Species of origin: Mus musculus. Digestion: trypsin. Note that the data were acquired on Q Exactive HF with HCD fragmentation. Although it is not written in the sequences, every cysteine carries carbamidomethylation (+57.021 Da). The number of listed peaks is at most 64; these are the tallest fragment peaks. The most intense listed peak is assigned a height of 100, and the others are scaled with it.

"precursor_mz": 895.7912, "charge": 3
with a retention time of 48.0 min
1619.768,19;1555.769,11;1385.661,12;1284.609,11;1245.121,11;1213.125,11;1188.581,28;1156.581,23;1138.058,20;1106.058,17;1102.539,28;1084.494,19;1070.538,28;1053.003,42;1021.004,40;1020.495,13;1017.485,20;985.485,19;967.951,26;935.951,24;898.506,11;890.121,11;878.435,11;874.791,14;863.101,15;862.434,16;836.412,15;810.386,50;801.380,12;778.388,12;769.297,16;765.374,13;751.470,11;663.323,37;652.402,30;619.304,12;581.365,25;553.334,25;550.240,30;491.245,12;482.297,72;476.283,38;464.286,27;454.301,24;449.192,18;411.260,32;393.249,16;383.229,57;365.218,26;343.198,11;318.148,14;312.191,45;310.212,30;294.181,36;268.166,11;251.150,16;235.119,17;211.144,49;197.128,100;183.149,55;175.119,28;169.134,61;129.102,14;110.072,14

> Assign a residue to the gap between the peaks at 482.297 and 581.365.
The observed gap, 99.068, agrees with the residue mass of valine (V), 99.068.

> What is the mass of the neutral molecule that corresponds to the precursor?
A neutral mass of 2684.352 Da follows from (m/z − 1.00728) × 3.

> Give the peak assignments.
175.12  y1 +R
476.28  y4 +STL
765.37  y7 +SSD
836.41  y8 +A
1084.49  y10 +TM[+15.9949]
1284.61  y12 +SI
1385.66  y13 +T
1619.77  y15 +PH
810.39  y15++
967.95  y18++ +M[+15.9949]PA
1017.49  y19++ +V
1053.00  y20++ +A
1102.54  y21++ +V
1138.06  y22++ +A
1188.58  y23++ +T
1245.12  y24++ +L
197.13  b2 +VP
310.21  b3 +L
411.26  b4 +T
482.30  b5 +A
581.37  b6 +V
652.40  b7 +A
751.47  b8 +V
898.51  b9 +M[+15.9949]
1020.50  y10-CH4SO
1555.77  y15-CH4SO
778.39  y15-CH4SO++
801.38  y15-H2O++
935.95  y18-CH4SO++
985.49  y19-CH4SO++
1021.00  y20-CH4SO++
1070.54  y21-CH4SO++
1106.06  y22-CH4SO++
1156.58  y23-CH4SO++
1213.13  y24-CH4SO++
393.25  b4-H2O
464.29  b5-H2O
169.13  a2
454.30  a5
890.12  precursor-NH3+++
183.15  int(PL-CO)
211.14  int(PL)
235.12  int(PH)
294.18  int(PLT-H2O)
312.19  int(PLT)
318.15  int(AVM[+15.9949])
343.20  int(TAVA)
383.23  int(PLTA)
553.33  int(PLTAVA)
110.07  imm. H

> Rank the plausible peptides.
* VPLTAVAVM[+15.9949]PAPHTSITM[+15.9949]ASSDSTLR, near certain

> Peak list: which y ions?
y1, y4, y7, y8, y10, y12, y13, y15, y18, y19, y20, y21, y22, y23 and y24.

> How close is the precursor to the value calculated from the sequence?
Referenced to the computed m/z of 895.7911, the error is +0.2 ppm.

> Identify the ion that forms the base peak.
At m/z 197.128 the ion is b2, which denotes the first 2 residues (VP), charge 1+.